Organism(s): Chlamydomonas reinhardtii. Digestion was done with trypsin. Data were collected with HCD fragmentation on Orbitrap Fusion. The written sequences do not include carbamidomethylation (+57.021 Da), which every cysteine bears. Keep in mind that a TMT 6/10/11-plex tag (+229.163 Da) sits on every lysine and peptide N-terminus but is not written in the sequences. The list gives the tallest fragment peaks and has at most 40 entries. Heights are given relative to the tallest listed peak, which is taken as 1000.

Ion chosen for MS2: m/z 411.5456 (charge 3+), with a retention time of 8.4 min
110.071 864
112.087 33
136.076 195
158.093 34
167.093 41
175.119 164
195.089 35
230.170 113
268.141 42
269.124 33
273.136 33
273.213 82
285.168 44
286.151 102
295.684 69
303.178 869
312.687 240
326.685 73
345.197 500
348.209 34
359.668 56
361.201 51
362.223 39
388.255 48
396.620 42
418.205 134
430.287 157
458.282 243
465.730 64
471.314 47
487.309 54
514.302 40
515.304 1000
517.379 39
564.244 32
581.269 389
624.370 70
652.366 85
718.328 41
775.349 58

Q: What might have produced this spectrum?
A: DIGHYN(+0.98)QR (confidence 0.99)

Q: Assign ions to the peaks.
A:
mz,ion
110.071,Imm-H
112.087,Imm-R-NH3
136.076,Imm-Y
158.093,y1-NH3
167.093,GH-CO internal
175.119,y1
195.089,GH internal
230.170,cleaved tag
285.168,y2-H2O
286.151,y2-NH3
303.178,y2
326.685,b4²⁺
345.197,b1
359.668,y5²⁺
418.205,y3
430.287,a2
458.282,b2
465.730,b6²⁺
487.309,a3
515.304,b3
564.244,y4-NH3
581.269,y4
624.370,a4
652.366,b4
718.328,y5
775.349,y6

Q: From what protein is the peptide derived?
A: Uncharacterized protein (CHLRE_13g577352v5, A0A2K3D081), residues 1414 to 1421.

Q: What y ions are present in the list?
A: y1, y2, y3, y4, y5 and y6.